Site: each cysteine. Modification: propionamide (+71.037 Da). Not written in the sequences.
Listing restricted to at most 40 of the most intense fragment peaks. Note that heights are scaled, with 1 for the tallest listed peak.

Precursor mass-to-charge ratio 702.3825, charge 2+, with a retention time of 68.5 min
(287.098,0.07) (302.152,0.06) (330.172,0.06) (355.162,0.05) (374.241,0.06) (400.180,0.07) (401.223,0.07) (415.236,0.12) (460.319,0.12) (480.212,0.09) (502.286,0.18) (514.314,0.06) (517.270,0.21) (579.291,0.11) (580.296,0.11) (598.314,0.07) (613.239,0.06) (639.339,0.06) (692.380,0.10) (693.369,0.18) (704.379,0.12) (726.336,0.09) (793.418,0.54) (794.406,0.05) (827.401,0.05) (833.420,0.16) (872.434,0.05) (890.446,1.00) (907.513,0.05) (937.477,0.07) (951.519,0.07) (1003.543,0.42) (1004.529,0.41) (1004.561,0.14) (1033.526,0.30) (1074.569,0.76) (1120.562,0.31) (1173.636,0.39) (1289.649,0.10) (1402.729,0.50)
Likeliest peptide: VMVALGEEDLSIK (secure)
Molecular formula: C61H106N14O21S | Calculated mass: 1402.7378 Da | Error: +9.0 ppm | Backbone bonds with an ion: 7 of 12 | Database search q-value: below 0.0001 | Source protein: [Pyruvate dehydrogenase (acetyl-transferring)] kinase isozyme 2, mitochondrial (PDK2, Q15119) | Position in protein: 275-287 | Measured neutral mass: 1402.750 Da | Order taken from the database: V1-M2, E8-D9, L10-K13
Explained peaks: 460.319: y4; 704.379: y6 +ED; 833.420: y7 +E; 890.446: y8 +G; 1003.543: y9 +L; 1074.569: y10 +A; 1173.636: y11 +V; 401.223: b4; 514.314: b5 +L; 872.434: y8-H2O; 693.369: p-H2O++; 302.152: MVA internal; 415.236: MVAL internal

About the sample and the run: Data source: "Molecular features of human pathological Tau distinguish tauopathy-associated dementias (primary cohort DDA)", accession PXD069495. Species of origin: Homo sapiens. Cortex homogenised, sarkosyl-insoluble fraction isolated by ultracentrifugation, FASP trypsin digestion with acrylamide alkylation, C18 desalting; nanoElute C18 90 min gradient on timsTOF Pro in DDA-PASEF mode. Conditions of this sample: material: cerebral cortex; clinical group: chronic traumatic encephalopathy; extract: sarkosyl-insoluble fraction. The proteins underwent trypsin digestion. Source instrument: timsTOF Pro.